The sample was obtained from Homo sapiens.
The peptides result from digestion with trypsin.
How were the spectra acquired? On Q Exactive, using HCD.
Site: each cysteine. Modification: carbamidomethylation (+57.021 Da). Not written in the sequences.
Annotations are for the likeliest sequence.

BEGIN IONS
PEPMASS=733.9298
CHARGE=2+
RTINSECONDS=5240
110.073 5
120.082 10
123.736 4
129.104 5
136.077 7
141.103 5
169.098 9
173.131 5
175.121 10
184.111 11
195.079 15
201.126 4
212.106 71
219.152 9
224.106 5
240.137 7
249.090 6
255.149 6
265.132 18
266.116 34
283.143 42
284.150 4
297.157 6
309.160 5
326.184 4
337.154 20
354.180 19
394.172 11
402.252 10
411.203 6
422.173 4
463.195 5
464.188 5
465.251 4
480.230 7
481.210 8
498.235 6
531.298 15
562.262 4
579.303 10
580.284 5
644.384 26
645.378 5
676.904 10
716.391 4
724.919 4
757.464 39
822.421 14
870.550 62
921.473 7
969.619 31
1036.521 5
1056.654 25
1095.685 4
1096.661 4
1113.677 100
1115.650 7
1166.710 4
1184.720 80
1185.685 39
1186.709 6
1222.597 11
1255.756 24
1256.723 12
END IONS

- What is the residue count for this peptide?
  Its length is 14 residues.

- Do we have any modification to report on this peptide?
  No.

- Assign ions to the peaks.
  175.121 is y1 +R; 402.252 is y3 +NL; 531.298 is y4 +E; 644.384 is y5 +L; 757.464 is y6 +L; 870.550 is y7 +I; 969.619 is y8 +V; 1056.654 is y9 +S; 1113.677 is y10 +G; 1184.720 is y11 +A; 1255.756 is y12 +A; 676.904 is y13^2+ +P; 212.106 is b2 +NP; 283.143 is b3 +A; 354.180 is b4 +A; 411.203 is b5 +G; 498.235 is b6 +S; 1096.661 is y10-NH3; 1166.710 is y11-H2O; 195.079 is b2-NH3; 265.132 is b3-H2O; 266.116 is b3-NH3; 337.154 is b4-NH3; 394.172 is b5-NH3; 480.230 is b6-H2O; 481.210 is b6-NH3; 579.303 is b7-H2O; 580.284 is b7-NH3; 184.111 is a2; 255.149 is a3; 326.184 is a4; 724.919 is p-H2O^2+; 141.103 is internal PA-CO; 169.098 is internal PA; 240.137 is internal PAA; 297.157 is internal PAAG

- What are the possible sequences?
  1. NPAAGSVILLENLR	almost certain